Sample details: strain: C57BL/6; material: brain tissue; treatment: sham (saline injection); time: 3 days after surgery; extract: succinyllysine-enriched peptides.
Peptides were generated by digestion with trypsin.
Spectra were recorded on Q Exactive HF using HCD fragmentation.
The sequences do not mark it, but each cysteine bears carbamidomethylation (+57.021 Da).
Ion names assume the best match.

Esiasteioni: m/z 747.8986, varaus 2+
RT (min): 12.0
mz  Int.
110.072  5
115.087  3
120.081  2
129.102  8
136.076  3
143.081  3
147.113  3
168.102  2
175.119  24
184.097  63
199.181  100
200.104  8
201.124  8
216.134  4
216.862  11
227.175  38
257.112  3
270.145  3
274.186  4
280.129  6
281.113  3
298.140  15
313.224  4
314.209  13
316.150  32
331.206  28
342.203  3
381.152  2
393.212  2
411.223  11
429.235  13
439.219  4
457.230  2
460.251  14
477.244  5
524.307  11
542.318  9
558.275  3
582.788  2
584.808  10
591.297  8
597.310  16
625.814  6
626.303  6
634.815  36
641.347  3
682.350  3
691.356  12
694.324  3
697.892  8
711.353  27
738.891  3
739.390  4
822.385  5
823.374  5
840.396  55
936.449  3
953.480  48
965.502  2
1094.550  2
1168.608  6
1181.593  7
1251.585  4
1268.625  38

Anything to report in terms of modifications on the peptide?
Yes. Modification(s): succinylation on K4.

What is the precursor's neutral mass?
The expression (m/z − 1.00728) × 2 evaluates to 1493.783 Da.

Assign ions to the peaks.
[(175.119, "y1 +R"), (274.186, "y2 +V"), (331.206, "y3 +G"), (460.251, "y4 +E"), (597.310, "y5 +H"), (711.353, "y6 +N"), (840.396, "y7 +E"), (953.480, "y8 +I"), (477.244, "y8++"), (1181.593, "y9 +K[Succinyl]"), (591.297, "y9++"), (1268.625, "y10 +S"), (634.815, "y10++"), (691.356, "y11++ +I"), (227.175, "b2 +II"), (314.209, "b3 +S"), (542.318, "b4 +K[Succinyl]"), (694.324, "y6-NH3"), (822.385, "y7-H2O"), (823.374, "y7-NH3"), (936.449, "y8-NH3"), (1251.585, "y10-NH3"), (625.814, "y10-H2O++"), (626.303, "y10-NH3++"), (682.350, "y11-H2O++"), (524.307, "b4-H2O"), (199.181, "a2"), (738.891, "precursor-H2O++"), (739.390, "precursor-NH3++"), (201.124, "int IS"), (298.140, "int SK[Succinyl]-H2O"), (316.150, "int SK[Succinyl]"), (342.203, "int K[Succinyl]I"), (381.152, "int ENH"), (411.223, "int ISK[Succinyl]-H2O"), (429.235, "int ISK[Succinyl]"), (558.275, "int SK[Succinyl]IE"), (110.072, "imm. H")]

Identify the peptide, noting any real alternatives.
IISK[Succinyl]IENHEGVR - firm, 99%